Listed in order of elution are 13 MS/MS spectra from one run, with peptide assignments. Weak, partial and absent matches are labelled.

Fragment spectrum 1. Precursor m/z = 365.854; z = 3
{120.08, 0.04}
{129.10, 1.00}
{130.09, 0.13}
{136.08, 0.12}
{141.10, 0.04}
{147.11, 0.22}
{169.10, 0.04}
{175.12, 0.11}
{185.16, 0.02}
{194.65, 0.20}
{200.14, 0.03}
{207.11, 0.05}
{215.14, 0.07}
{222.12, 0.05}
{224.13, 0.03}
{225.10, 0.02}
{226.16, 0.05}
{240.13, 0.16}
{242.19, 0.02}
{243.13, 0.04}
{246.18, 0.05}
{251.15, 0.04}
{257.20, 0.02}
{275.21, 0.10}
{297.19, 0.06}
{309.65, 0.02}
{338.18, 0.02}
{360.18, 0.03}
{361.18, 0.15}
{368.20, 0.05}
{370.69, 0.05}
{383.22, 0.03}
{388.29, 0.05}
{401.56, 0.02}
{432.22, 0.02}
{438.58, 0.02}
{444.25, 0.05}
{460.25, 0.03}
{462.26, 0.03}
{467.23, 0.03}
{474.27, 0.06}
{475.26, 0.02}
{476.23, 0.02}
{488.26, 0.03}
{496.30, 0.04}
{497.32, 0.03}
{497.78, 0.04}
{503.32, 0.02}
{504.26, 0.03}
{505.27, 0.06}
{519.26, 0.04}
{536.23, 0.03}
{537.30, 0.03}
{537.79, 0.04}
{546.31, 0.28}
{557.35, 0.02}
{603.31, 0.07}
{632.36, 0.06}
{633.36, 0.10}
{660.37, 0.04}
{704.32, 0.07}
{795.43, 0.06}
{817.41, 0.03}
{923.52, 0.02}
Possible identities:
1) QNLHEIGER, probable, 90%
Mods: none
Chemical formula: C45H74N16O16
Order not fixed by the main ion series: Q1-L3, G7-E8
Peaks accounted for: 175.12 (y1) | 361.18 (y3) | 474.27 (y4) | 603.31 (y5) | 370.69 (y6^2) | 225.10 (b2-18) | 338.18 (b3-18) | 360.18 (parent-17^3)
Apparently also in the isolation window: LEKPAKYEDIKK, 4+, precursor 366.21. Ions: 147.11 (y1) | 243.13 (b2) | 275.21 (y2) | 388.29 (y3) | 503.32 (y4) | 632.36 (y5) | 795.43 (y6) | 923.52 (y7)

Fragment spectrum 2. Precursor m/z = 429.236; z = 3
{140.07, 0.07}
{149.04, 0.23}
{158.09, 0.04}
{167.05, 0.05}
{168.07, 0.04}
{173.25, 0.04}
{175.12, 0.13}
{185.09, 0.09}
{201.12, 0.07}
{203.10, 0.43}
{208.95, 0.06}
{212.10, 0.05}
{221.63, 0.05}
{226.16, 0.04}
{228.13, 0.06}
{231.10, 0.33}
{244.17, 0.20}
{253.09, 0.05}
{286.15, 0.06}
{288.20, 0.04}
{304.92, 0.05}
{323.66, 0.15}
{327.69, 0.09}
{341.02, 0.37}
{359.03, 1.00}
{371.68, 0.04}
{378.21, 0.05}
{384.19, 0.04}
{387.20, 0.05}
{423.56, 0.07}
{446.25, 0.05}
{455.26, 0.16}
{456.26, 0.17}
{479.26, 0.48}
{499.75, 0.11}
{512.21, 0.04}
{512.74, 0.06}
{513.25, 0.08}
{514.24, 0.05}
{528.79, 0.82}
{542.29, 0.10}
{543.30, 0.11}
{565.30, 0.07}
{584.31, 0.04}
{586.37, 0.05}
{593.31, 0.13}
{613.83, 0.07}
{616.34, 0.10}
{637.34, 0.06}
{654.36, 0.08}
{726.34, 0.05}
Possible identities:
1) RREEEGIQLR, likely, 65%
2) RREEEGLQLR, unlikely, 25%
Peaks accounted for for the first candidate: 175.12 (y1) | 288.20 (y2) | 586.37 (y5) | 565.30 (y9^2) | 221.63 (b3^2) | 286.15 (b4^2) | 499.75 (b8^2) | 158.09 (y1-17) | 423.56 (parent-17^3)

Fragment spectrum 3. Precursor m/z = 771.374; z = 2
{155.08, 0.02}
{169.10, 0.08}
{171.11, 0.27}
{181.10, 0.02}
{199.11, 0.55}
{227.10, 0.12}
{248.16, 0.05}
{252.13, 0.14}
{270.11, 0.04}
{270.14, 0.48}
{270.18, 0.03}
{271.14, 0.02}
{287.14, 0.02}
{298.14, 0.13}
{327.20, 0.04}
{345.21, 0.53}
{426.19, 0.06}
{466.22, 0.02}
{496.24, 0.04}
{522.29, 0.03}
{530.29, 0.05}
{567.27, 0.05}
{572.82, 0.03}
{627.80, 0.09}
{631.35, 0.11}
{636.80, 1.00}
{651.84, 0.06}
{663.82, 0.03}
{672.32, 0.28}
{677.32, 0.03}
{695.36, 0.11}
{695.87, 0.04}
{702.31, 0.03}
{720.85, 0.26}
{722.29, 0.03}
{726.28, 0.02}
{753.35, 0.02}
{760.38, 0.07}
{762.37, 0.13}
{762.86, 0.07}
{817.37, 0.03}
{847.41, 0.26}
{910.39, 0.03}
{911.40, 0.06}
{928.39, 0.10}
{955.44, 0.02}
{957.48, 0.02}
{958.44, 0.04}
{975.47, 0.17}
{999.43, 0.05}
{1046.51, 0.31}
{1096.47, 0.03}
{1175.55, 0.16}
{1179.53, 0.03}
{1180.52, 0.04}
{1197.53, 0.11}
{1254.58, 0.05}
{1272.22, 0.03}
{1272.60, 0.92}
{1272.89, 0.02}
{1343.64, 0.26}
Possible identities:
1) TPAPEAQSETGQPTK, confident, 99%
Mods: none
Chemical formula: C64H104N18O26
Order not fixed by the main ion series: G11-Q12, T14-K15
Peaks accounted for: 248.16 (y2) | 345.21 (y3) | 530.29 (y5) | 760.38 (y7) | 847.41 (y8) | 975.47 (y9) | 1046.51 (y10) | 1175.55 (y11) | 1272.60 (y12) | 636.80 (y12^2) | 1343.64 (y13) | 672.32 (y13^2) | 720.85 (y14^2) | 199.11 (b2) | 270.14 (b3) | 496.24 (b5) | 567.27 (b6) | 911.40 (b9) | 1197.53 (b12) | 327.20 (y3-18) | 958.44 (y9-17) | 1254.58 (y12-18) | 627.80 (y12-18^2) | 181.10 (b2-18) | 252.13 (b3-18) | 677.32 (b7-18) | 1179.53 (b12-18) | 171.11 (a2) | 762.37 (parent-18^2) | 762.86 (parent-17^2) | 169.10 (int(PA)) | 227.10 (int(PE)) | 287.14 (int(AQS)) | 298.14 (int(APE)) | 426.19 (int(PEAQ)) | 466.22 (int(PAPEA)) | 1180.52 (b12-18 iso1)

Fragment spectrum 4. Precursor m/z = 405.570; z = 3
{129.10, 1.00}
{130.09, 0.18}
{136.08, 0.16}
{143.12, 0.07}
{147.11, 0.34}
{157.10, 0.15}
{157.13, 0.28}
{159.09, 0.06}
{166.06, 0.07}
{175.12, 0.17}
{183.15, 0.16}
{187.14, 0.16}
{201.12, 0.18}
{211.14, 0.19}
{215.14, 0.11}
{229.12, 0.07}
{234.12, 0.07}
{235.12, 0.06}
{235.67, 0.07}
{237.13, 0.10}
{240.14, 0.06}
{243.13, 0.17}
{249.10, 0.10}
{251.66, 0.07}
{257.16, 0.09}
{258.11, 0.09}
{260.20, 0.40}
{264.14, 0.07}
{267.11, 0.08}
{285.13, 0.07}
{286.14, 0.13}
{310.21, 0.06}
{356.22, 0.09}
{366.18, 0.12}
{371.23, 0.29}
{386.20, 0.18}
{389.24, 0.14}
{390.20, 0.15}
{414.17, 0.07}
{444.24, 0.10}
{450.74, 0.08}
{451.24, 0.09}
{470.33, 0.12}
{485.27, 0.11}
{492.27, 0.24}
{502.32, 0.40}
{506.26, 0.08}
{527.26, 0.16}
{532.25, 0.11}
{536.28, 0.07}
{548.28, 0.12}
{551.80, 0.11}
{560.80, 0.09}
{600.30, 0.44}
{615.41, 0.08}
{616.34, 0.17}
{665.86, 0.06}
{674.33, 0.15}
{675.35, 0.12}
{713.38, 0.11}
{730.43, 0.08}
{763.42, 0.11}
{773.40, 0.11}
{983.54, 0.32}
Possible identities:
1) KQEVDILELK, confident, 99%
Mods: none
Chemical formula: C54H95N13O18
Order not fixed by the main ion series: K1-Q2
Peaks accounted for: 147.11 (y1) | 260.20 (y2) | 389.24 (y3) | 502.32 (y4) | 251.66 (y4^2) | 615.41 (y5) | 730.43 (y6) | 257.16 (b2) | 386.20 (b3) | 485.27 (b4) | 600.30 (b5) | 713.38 (b6) | 129.10 (y1-18) | 130.09 (y1-17) | 371.23 (y3-18) | 240.14 (b2-17) | 356.22 (int(ILE))

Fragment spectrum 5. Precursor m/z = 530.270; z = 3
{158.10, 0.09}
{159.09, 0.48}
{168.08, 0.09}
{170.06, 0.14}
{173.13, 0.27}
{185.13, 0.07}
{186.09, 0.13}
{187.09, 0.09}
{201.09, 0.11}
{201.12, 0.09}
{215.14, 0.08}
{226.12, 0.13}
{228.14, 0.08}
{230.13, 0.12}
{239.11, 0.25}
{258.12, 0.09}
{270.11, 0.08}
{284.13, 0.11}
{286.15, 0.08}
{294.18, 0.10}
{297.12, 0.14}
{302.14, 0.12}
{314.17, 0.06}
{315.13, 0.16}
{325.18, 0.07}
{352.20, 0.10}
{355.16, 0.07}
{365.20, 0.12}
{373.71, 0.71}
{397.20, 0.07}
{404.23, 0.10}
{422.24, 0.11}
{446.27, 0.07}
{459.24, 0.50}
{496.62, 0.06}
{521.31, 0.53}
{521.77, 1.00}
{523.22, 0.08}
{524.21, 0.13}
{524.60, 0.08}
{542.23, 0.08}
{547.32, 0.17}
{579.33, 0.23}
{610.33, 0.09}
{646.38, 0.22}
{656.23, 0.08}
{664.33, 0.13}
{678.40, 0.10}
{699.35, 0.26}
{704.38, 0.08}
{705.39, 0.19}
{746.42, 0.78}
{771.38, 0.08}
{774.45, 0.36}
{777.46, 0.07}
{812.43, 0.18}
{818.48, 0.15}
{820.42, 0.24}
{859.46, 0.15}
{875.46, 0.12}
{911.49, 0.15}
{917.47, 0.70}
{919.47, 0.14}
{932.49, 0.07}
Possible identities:
1) WAAETLPGVEEMKK, probable, 90%
Mods: none
Chemical formula: C71H113N17O22S
Order not fixed by the main ion series: W1-A2, A3-L6, G8-V9, E10-K14
Peaks accounted for: 664.33 (y5) | 820.42 (y7) | 917.47 (y8) | 459.24 (y8^2) | 258.12 (b2) | 230.13 (a2) | 524.60 (parent-17^3) | 159.09 (Imm-W)

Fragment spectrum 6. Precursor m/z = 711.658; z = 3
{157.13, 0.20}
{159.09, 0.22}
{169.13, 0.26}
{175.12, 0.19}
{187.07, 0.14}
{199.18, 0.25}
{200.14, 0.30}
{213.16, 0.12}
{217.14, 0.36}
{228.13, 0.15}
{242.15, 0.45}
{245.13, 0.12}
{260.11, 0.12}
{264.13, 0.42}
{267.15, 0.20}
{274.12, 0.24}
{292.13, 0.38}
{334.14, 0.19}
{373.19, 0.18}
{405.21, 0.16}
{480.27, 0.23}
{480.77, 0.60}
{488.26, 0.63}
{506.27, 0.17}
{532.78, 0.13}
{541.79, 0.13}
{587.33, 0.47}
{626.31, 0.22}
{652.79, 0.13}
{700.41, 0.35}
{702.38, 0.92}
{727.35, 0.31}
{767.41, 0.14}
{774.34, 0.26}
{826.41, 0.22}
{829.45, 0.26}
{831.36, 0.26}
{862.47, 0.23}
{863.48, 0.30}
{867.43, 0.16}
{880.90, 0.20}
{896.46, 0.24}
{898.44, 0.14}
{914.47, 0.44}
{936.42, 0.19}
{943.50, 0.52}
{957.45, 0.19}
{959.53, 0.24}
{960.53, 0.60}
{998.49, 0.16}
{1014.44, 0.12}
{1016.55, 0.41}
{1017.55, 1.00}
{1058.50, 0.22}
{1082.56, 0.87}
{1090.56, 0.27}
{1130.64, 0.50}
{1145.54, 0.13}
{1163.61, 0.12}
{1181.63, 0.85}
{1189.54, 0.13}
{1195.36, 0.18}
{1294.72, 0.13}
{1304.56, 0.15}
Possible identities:
1) IMQVNGWDMTMVTHDQAR, confident, 99%
Mods: none
Chemical formula: C89H141N27O28S3
Order not fixed by the main ion series: I1-M2, G6-W7, H14-A17
Peaks accounted for: 175.12 (y1) | 626.31 (y5) | 727.35 (y6) | 826.41 (y7) | 957.45 (y8) | 1058.50 (y9) | 1189.54 (y10) | 1304.56 (y11) | 652.79 (y11^2) | 774.34 (y13^2) | 831.36 (y14^2) | 880.90 (y15^2) | 245.13 (b2) | 373.19 (b3) | 936.42 (y16-17^2) | 217.14 (a2) | 159.09 (Imm-W)
Apparently also in the isolation window: GEFFNELVGQQR, 2+, precursor 712.35. Ions: 187.07 (b2) | 334.14 (b3) | 488.26 (y4) | 587.33 (y5) | 700.41 (y6) | 829.45 (y7) | 943.50 (y8) | 1090.56 (y9)

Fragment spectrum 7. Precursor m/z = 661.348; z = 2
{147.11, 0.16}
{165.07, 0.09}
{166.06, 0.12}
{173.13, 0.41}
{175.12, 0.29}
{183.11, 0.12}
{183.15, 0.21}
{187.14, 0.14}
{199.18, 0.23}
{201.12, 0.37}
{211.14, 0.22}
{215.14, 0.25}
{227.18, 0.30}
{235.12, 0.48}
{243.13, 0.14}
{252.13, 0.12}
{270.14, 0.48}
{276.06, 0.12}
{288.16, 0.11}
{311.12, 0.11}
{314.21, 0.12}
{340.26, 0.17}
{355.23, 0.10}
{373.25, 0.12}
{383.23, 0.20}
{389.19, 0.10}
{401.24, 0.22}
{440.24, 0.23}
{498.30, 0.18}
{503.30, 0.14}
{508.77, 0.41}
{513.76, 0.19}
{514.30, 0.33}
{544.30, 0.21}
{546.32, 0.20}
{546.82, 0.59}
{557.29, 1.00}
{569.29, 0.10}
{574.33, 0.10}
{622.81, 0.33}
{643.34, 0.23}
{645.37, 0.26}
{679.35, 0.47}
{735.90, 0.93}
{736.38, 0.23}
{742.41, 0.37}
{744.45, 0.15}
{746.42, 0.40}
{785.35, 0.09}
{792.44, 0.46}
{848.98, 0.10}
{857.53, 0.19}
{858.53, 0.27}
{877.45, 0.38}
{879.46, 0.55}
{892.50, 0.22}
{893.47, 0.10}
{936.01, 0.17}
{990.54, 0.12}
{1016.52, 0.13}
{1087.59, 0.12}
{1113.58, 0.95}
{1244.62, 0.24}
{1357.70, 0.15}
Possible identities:
1) FSPLMTAAGLGTR, probable, 90%
Mods: none
Chemical formula: C58H96N16O17S
Order not fixed by the main ion series: F1-S2, G9-T12
Peaks accounted for: 175.12 (y1) | 503.30 (y5) | 574.33 (y6) | 645.37 (y7) | 746.42 (y8) | 877.45 (y9) | 990.54 (y10) | 1087.59 (y11) | 544.30 (y11^2)
Apparently also in the isolation window: LSSLIILMPHHVEPLER, 3+, precursor 662.04. Ions: 201.12 (b2) | 288.16 (b3) | 401.24 (b4) | 643.34 (y5) | 742.41 (y6) | 879.46 (y7) | 1016.52 (y8) | 1113.58 (y9) | 1244.62 (y10) | 1357.70 (y11)

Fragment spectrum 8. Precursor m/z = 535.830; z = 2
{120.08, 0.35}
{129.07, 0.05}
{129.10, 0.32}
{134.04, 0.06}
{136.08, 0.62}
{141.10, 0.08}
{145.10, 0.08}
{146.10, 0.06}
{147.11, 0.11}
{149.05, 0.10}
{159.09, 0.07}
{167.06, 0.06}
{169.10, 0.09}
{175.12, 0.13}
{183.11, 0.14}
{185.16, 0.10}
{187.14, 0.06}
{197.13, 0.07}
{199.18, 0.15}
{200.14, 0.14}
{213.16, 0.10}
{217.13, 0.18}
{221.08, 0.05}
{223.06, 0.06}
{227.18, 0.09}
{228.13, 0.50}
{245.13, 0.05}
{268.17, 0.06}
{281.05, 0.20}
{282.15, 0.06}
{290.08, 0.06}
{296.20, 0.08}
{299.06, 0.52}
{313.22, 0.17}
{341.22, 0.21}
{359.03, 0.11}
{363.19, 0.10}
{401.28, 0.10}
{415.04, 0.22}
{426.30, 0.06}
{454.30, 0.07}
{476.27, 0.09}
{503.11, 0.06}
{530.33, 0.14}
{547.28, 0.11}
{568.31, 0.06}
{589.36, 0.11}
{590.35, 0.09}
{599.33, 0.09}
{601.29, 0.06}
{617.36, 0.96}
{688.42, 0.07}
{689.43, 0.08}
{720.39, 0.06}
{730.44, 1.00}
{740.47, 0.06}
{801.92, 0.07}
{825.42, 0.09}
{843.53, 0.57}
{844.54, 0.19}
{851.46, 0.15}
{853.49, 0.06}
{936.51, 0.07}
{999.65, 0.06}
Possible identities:
1) AGVLLSEILR, confident, 99%
Mods: none
Chemical formula: C48H87N13O14
Order not fixed by the main ion series: A1-G2
Peaks accounted for: 175.12 (y1) | 401.28 (y3) | 530.33 (y4) | 617.36 (y5) | 730.44 (y6) | 843.53 (y7) | 129.07 (b2) | 228.13 (b3) | 341.22 (b4) | 454.30 (b5) | 200.14 (a3) | 313.22 (a4) | 426.30 (a5)

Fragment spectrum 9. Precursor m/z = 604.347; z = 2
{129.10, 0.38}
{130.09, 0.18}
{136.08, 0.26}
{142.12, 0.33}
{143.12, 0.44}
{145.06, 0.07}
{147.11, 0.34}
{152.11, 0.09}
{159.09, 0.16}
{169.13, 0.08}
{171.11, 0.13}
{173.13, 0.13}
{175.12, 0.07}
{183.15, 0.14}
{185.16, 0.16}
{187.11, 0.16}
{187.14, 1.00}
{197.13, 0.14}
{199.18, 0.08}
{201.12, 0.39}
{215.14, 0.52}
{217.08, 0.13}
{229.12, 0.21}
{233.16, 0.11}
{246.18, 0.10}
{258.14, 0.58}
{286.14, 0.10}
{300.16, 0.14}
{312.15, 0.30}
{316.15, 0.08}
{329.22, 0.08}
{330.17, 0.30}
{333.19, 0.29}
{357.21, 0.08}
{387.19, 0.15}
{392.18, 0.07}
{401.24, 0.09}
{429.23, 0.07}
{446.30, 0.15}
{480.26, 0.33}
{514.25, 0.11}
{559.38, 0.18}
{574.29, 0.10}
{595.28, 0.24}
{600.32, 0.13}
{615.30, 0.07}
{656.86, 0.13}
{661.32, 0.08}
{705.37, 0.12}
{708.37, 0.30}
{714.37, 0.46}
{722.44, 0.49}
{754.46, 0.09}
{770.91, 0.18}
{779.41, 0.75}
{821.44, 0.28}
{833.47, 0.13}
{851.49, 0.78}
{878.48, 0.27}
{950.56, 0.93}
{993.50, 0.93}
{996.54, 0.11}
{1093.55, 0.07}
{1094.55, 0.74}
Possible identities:
1) SGIVEYLSLVK, confident, 99%
Mods: none
Chemical formula: C56H94N12O17
Order not fixed by the main ion series: S1-G2, S8-L9
Peaks accounted for: 147.11 (y1) | 246.18 (y2) | 446.30 (y4) | 559.38 (y5) | 722.44 (y6) | 851.49 (y7) | 950.56 (y8) | 145.06 (b2) | 258.14 (b3) | 357.21 (b4) | 129.10 (y1-18) | 130.09 (y1-17) | 833.47 (y7-18) | 329.22 (a4) | 392.18 (int(VEY)) | 136.08 (Imm-Y)
Apparently also in the isolation window: ITDVALDFWK, 2+, precursor 604.32. Ions: 215.14 (b2) | 330.17 (b3) | 333.19 (y2) | 429.23 (b4) | 480.26 (y3) | 708.37 (y5) | 779.41 (y6) | 878.48 (y7) | 993.50 (y8) | 1094.55 (y9)

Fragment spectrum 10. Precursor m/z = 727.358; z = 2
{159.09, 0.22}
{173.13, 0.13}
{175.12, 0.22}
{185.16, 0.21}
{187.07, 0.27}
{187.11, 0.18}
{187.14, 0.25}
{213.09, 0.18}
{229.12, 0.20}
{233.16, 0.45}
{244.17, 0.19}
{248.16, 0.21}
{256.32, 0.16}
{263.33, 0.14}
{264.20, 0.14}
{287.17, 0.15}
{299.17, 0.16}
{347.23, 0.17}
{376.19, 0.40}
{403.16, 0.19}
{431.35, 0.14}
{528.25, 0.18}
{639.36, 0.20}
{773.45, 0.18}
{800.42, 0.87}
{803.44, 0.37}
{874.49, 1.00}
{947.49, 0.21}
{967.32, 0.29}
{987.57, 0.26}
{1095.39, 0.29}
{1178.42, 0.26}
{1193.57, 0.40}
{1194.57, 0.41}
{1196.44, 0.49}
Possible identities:
1) FIDMFPDSNLVR, probable, 90%
Mods: none
Chemical formula: C66H100N16O19S
Order not fixed by the main ion series: F1-I2, P6-V11
Peaks accounted for: 175.12 (y1) | 800.42 (y7) | 947.49 (y8) | 1193.57 (y10) | 376.19 (b3) | 233.16 (a2) | 1194.57 (y10 iso1)

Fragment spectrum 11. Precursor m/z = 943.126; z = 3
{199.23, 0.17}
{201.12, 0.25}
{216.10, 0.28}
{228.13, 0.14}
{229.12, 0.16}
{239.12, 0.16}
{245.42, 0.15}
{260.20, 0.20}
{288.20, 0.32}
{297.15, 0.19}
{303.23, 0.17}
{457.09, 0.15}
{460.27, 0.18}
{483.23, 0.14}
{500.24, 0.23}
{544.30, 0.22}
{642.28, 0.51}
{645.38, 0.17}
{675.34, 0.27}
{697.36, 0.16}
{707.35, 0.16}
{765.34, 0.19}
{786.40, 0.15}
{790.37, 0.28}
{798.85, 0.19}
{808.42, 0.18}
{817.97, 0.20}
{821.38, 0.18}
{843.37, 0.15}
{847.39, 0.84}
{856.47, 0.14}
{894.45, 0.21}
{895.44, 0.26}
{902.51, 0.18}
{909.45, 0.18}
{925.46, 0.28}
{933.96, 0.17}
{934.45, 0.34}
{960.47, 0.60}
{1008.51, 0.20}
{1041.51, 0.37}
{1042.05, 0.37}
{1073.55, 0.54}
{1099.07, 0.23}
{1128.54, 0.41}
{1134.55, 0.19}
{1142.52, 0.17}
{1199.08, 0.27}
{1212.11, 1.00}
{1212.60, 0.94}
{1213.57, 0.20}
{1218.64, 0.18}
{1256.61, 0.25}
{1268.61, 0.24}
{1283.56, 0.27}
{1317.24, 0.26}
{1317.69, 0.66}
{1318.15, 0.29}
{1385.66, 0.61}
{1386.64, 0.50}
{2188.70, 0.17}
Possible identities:
1) NTDYFSELKDNSNIILLGDSQGDLR, probable, 90%
Mods: none
Chemical formula: C121H191N33O45
Order not fixed by the main ion series: N1-T2, D3-I14, S20-D23, L24-R25
Peaks accounted for: 288.20 (y2) | 675.34 (y6) | 790.37 (y7) | 847.39 (y8) | 960.47 (y9) | 1073.55 (y10) | 216.10 (b2) | 821.38 (b14^2) | 934.45 (b16^2) | 1042.05 (y19-17^2) | 925.46 (b16-18^2)
Apparently also in the isolation window: NATNVEQSFMTMAAEIK, 2+, precursor 942.94. Ions: 260.20 (y2) | 894.45 (y8) | 1041.51 (y9) | 1128.54 (y10) | 1256.61 (y11)

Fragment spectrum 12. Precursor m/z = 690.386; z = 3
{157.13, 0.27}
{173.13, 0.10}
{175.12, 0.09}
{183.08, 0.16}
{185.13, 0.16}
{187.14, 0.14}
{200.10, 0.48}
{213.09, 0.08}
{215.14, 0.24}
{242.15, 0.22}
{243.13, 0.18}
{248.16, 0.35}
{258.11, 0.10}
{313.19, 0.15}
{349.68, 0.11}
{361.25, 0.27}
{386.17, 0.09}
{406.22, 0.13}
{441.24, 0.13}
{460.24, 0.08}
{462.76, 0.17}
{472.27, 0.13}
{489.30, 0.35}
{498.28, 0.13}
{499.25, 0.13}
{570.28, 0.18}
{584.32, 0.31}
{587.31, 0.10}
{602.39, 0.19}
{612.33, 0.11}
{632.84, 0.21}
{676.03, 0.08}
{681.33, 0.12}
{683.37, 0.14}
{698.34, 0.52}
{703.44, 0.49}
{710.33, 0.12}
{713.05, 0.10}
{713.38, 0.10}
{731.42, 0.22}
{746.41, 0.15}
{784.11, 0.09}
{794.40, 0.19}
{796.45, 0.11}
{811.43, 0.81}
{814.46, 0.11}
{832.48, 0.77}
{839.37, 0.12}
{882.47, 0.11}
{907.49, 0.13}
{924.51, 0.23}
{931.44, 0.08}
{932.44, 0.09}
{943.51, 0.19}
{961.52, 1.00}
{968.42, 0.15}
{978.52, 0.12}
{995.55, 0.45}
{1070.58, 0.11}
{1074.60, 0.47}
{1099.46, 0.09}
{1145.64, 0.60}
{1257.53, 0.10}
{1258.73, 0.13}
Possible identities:
1) AQLQEQLLALEETLQITK, confident, 99%
Mods: none
Chemical formula: C91H157N23O31
Order not fixed by the main ion series: A1-Q2, T17-K18
Peaks accounted for: 248.16 (y2) | 361.25 (y3) | 489.30 (y4) | 602.39 (y5) | 703.44 (y6) | 832.48 (y7) | 961.52 (y8) | 1074.60 (y9) | 1145.64 (y10) | 1258.73 (y11) | 200.10 (b2) | 313.19 (b3) | 441.24 (b4) | 570.28 (b5) | 698.34 (b6) | 811.43 (b7) | 924.51 (b8) | 995.55 (b9) | 943.51 (y8-18) | 183.08 (b2-17) | 681.33 (b6-17) | 794.40 (b7-17) | 907.49 (b8-17) | 978.52 (b9-17) | 157.13 (int(LA-28)) | 185.13 (int(LA)) | 242.15 (int(QL)) | 243.13 (int(LE)) | 258.11 (int(QE)) | 386.17 (int(QEQ)) | 499.25 (int(QLQE))
Apparently also in the isolation window: TLNASDVLSAMEEMEFQR, 3+, precursor 690.98. Ions: 175.12 (y1) | 215.14 (b2) | 710.33 (y5) | 839.37 (y6) | 968.42 (y7) | 1099.46 (y8) | 1257.53 (y10)

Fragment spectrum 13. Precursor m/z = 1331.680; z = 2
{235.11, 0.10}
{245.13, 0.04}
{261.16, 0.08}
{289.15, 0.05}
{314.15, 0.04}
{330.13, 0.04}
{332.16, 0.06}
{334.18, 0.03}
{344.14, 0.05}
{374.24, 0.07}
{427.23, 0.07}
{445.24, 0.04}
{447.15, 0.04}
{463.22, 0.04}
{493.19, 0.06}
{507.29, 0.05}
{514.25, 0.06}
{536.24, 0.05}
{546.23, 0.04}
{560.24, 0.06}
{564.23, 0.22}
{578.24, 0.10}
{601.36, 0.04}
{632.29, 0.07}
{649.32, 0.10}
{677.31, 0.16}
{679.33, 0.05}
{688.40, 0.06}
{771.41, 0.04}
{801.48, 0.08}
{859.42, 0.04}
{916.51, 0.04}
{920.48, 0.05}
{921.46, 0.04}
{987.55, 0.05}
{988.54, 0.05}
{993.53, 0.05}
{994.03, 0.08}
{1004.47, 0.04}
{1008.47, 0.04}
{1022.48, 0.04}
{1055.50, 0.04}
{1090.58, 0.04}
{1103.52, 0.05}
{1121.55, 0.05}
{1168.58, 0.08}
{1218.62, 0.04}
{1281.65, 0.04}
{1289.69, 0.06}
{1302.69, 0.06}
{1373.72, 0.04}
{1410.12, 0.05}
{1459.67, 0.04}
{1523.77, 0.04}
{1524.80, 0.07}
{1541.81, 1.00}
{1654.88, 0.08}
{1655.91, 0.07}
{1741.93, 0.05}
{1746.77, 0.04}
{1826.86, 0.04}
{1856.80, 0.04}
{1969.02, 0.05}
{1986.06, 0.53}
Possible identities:
1) YAIDDVPFSIPAASEVADLSNIINK, confident, 99%
Mods: none
Chemical formula: C120H188N28O40
Order not fixed by the main ion series: Y1-A2, I3-D4, P7-F8, S14-V16, N21-I22, N24-K25
Peaks accounted for: 261.16 (y2) | 374.24 (y3) | 601.36 (y5) | 688.40 (y6) | 801.48 (y7) | 916.51 (y8) | 987.55 (y9) | 1302.69 (y12) | 1373.72 (y13) | 1541.81 (y15) | 771.41 (y15^2) | 1654.88 (y16) | 1741.93 (y17) | 1986.06 (y19) | 993.53 (y19^2) | 235.11 (b2) | 463.22 (b4) | 578.24 (b5) | 677.31 (b6) | 1008.47 (b9) | 1121.55 (b10) | 1218.62 (b11) | 1524.80 (y15-17) | 1969.02 (y19-17) | 560.24 (b5-18) | 649.32 (a6) | 245.13 (int(PF)) | 314.15 (int(PFS-18)) | 330.13 (int(DDV)) | 332.16 (int(PFS)) | 344.14 (int(IDD)) | 445.24 (int(PFSI)) | 994.03 (y19^2 iso1)

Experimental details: Sample: Cricetulus griseus. Conditions of this sample: strain: CHO-K1 (monoclonal antibody producing); material: cells; medium: SFM-II; treatment: temperature shift to 31 °C. The protein sample was treated with trypsin for digestion. Instrument: Orbitrap Eclipse (fragmentation by HCD).